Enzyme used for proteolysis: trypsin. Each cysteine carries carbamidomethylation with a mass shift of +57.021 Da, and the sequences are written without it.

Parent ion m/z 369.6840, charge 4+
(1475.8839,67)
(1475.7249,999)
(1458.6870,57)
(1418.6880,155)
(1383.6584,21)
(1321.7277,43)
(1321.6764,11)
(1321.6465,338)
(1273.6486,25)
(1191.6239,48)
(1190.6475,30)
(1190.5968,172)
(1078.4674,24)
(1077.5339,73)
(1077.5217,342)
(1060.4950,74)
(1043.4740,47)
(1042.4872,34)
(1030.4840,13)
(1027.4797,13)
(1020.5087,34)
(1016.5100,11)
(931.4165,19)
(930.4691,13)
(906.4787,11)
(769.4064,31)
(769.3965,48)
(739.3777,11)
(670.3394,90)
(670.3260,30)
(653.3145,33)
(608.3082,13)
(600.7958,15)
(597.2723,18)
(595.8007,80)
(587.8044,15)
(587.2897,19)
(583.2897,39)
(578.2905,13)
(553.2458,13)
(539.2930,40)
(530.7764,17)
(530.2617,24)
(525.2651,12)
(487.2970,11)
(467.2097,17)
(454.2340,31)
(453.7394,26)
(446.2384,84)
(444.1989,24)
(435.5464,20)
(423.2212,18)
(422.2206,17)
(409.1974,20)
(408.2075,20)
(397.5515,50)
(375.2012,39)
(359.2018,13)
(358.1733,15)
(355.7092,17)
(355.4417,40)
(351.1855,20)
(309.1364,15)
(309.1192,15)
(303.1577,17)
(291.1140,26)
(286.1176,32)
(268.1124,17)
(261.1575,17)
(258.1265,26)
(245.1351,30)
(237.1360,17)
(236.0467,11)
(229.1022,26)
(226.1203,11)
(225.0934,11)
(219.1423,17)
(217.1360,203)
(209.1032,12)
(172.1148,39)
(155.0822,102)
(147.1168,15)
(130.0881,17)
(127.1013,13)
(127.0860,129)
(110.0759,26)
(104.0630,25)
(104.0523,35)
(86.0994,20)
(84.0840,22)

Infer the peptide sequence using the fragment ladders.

The neutral mass of the precursor (m/z 369.6840, 4+) is 1474.707 Da.

y ladder as read from the C-terminus, with water plus a proton (19.018) as the base:
y2 261.1575: +242.1397 = a gap consistent with E + L/I, or K + N
y3 375.2012: +114.0437 = N
y4 446.2384: +71.0372 = A
y5 583.2897: +137.0513 = H
y6 670.3260: +87.0363 = S
y7 769.3965: +99.0705 = V
y9 1020.5087: +251.1122 = a gap consistent with H + N
y10 1077.5217: +57.0130 = G
y11 1190.5968: +113.0751 = L/I
y12 1321.6465: +131.0497 = M
y13 1418.6880: +97.0415 = P
Last y -> MH+ (whole peptide): 57.03 = G

Starting from a proton (1.007), the b series reads from the N-terminus:
b2 155.0822: +154.0749 = a gap consistent with G + P
b3 286.1176: +131.0354 = M
b? 1030.4840: +744.3664 = an unread stretch

The steps fix GPMLG<251.1122>VSHAN<242.1397>, where a mass stands for residues that they leave open. Read L as L or I.

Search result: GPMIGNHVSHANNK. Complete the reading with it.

Gap 251.1122 -> NH (251.102)
Gap 242.1397 -> NK (242.138)
Peptide mass: 1474.710 Da (calculated).

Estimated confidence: 0.99
Peak assignments:
261.1575,y2
375.2012,y3
446.2384,y4
583.2897,y5
670.3260,y6
769.3965,y7
453.7394,y8^2+
1020.5087,y9
1077.5217,y10
1190.5968,y11
595.8007,y11^2+
1321.6465,y12
1418.6880,y13
155.0822,b2
286.1176,b3
1030.4840,b10
130.0881,y1-17
358.1733,y3-17
1060.4950,y10-17
530.2617,y10-18^2+
587.2897,y11-17^2+
268.1124,b3-18
553.2458,b6-17
127.0860,a2
258.1265,a3
1475.7249,parent
209.1032,HA internal
229.1022,PM internal
237.1360,HV internal
104.0523,immonium M